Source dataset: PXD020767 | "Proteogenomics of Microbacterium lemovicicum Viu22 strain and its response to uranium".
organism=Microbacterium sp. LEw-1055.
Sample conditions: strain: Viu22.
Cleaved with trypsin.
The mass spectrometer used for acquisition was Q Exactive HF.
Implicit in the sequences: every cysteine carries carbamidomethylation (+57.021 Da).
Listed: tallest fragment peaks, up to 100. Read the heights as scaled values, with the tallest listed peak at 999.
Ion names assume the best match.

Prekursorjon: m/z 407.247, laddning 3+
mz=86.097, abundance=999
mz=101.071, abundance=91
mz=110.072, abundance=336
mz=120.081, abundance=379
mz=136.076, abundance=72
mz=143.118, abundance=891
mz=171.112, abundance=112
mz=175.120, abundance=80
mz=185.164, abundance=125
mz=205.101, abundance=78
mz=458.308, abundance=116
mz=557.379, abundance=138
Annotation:
86.097: imm L/I
101.071: imm Q
110.072: imm H
143.118: a2
171.112: b2
175.120: y1
458.308: y4
557.379: y5
Proposed peptide: GIGLGQHVLLGR
Conf.: 90%
Chemical formula: C54H94N18O14
Bond coverage: 4 of 11